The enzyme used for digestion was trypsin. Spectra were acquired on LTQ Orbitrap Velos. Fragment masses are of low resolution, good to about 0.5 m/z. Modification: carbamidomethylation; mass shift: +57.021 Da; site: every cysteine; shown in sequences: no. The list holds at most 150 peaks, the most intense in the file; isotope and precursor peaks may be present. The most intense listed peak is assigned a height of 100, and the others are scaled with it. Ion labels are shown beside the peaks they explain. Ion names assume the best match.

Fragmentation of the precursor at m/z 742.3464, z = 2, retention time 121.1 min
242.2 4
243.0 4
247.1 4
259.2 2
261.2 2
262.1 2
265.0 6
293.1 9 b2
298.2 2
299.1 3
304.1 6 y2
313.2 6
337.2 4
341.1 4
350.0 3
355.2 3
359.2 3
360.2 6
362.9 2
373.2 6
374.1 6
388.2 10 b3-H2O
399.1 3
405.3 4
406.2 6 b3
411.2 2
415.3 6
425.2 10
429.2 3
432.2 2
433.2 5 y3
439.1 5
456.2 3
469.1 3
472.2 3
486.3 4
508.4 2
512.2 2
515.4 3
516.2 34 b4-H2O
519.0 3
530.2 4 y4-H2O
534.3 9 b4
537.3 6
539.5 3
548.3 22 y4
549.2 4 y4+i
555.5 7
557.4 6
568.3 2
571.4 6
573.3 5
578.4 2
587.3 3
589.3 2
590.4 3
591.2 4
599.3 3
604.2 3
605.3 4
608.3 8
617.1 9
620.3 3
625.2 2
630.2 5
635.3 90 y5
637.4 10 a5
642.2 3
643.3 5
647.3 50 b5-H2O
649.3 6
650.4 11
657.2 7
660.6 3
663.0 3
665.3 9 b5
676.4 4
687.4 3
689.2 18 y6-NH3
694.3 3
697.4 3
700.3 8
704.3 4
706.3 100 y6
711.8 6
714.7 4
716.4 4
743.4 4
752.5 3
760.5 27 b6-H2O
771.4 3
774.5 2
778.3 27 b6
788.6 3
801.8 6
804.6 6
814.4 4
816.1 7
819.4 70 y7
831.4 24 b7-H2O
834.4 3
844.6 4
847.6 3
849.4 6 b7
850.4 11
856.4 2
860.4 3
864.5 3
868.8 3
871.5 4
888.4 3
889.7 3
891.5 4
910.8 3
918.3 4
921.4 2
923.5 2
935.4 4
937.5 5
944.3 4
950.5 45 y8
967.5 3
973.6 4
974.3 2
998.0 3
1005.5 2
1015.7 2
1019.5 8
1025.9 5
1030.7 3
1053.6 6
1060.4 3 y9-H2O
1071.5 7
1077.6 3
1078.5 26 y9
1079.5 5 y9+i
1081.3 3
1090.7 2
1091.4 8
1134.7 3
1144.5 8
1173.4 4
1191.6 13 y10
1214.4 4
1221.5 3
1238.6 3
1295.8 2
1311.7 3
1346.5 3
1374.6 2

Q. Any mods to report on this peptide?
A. None.

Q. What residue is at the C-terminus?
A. R, arginine.

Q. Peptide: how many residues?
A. Its length is 12 residues.

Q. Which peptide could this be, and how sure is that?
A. EYLQMLASDEER (prob. 99%)

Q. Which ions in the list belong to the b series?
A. b2, b3, b4, b5, b6 and b7.